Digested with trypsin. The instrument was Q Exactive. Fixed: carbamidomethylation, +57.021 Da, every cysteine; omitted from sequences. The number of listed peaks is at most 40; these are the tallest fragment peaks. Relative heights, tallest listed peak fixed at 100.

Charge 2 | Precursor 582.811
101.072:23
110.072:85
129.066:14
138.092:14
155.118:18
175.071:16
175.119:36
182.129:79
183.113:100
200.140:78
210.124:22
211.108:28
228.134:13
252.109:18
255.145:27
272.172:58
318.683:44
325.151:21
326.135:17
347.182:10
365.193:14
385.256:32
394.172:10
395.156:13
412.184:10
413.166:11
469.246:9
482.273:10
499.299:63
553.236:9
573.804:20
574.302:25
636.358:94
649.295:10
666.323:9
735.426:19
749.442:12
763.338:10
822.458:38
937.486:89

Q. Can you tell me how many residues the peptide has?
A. Length: 10 residues.

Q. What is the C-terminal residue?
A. R = arginine.

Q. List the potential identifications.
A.
* QVDSVHNLPR, high

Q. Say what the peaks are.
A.
- a1+, 101.072
- immonium H, 110.072
- y1+, 175.119
- a2+, 200.140
- b2-H2O+, 210.124
- b2-NH3+, 211.108
- b2+, 228.134
- internal HN, 252.109
- y2-NH3+, 255.145
- y2+, 272.172
- y5++, 318.683
- b3-H2O+, 325.151
- b3-NH3+, 326.135
- internal HNL, 365.193
- y3+, 385.256
- b4-H2O+, 412.184
- b4-NH3+, 413.166
- y8++, 469.246
- y4-NH3+, 482.273
- y4+, 499.299
- precursor-H2O++, 573.804
- precursor-NH3++, 574.302
- y5+, 636.358
- b6-NH3+, 649.295
- b6+, 666.323
- y6+, 735.426
- b7-NH3+, 763.338
- y7+, 822.458
- y8+, 937.486

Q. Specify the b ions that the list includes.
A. b2 and b6.